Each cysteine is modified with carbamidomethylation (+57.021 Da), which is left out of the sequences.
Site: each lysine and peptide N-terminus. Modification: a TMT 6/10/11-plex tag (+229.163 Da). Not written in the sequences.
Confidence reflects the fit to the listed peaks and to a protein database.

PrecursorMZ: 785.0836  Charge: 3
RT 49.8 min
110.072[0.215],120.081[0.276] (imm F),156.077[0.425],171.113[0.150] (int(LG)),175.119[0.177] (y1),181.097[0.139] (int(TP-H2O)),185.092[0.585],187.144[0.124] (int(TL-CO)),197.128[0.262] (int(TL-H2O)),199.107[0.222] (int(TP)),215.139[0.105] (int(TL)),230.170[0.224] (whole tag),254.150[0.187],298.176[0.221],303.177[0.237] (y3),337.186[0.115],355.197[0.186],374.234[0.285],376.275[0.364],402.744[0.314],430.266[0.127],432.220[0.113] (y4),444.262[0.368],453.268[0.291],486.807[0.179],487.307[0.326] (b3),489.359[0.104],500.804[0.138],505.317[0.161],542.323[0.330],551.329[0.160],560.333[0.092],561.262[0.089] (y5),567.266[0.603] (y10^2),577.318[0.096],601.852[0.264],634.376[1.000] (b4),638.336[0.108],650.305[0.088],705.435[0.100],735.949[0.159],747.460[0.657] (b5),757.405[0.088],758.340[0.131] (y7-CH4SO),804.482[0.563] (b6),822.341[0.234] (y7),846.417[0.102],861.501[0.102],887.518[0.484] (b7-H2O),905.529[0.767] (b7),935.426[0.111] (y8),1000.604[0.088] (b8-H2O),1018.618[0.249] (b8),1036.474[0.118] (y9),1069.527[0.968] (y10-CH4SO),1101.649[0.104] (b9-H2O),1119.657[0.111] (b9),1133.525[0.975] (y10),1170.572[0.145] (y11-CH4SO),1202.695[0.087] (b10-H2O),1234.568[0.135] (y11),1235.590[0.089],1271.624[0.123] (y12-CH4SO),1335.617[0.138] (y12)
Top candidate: GSLFLGTLTTPTINM(ox)EEGAR, almost certain, 99%
Formula: C99[13C]4H170N25[15N]O34S
Precursor error: +3.9 ppm
Share of listed intensity explained: 63%
Protein match: Polymer-forming cytoskeletal protein (DQK91_09285, A0A6P1ZJG3)
Protein's organism: Oceanidesulfovibrio marinus
Observed mass: 2352.229 Da
Order taken from the database: G1-L3, N14-M15, G18-A19

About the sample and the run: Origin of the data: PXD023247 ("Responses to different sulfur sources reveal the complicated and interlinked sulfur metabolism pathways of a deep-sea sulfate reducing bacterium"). The sample was prepared from Oceanidesulfovibrio marinus. Conditions of this sample: run type: fraction series; strain: CS1; material: cells. Proteolysis: trypsin. For these measurements the instrument was Q Exactive Plus and fragmentation was done by HCD.